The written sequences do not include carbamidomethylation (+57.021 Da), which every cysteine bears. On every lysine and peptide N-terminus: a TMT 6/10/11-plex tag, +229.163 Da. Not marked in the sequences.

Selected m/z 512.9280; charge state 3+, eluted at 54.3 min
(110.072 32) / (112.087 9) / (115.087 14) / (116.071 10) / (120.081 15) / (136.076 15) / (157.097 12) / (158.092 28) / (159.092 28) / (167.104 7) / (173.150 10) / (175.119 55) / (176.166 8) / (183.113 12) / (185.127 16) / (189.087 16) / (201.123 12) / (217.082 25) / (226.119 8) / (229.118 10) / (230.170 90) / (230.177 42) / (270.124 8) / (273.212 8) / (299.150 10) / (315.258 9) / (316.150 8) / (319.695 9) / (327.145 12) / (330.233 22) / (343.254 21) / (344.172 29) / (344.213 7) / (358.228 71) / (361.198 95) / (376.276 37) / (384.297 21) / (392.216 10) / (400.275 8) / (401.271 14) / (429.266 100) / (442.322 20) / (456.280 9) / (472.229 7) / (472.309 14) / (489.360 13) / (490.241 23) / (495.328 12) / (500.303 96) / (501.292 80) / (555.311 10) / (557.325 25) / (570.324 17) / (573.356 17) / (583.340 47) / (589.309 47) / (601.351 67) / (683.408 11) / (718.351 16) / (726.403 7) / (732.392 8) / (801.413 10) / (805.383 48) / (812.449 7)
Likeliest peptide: QAATMSEVEWR, 99%
Theoretical neutral mass: 1535.7605 Da
Share of listed intensity explained: 64%
Source protein: Signal recognition particle subunit SRP68 (SRP68, Q9UHB9)
Position in protein: 289-299
Precursor neutral mass: 1535.762 Da
Peak identities: Imm-R-NH3 at 112.087, y1-NH3 at 158.092, Imm-W at 159.092, y1 at 175.119, internal SE-CO at 189.087, internal EV-CO at 201.123, internal SE at 217.082, internal EV at 229.118, cleaved tag at 230.170, internal SEV at 316.150, a1 at 330.233, y2-NH3 at 344.172, b1 at 358.228, y2 at 361.198, a2 at 401.271, b2 at 429.266, y3-H2O at 472.229, a3 at 472.309, y3 at 490.241, b3 at 500.303, a4 at 573.356, b4-H2O at 583.340, y4 at 589.309, b4 at 601.351, y5 at 718.351, b5 at 732.392, b6-H2O at 801.413, y6 at 805.383

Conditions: The sample was obtained from Homo sapiens. Enzyme: trypsin. Instrument and fragmentation method: Q Exactive HF, HCD.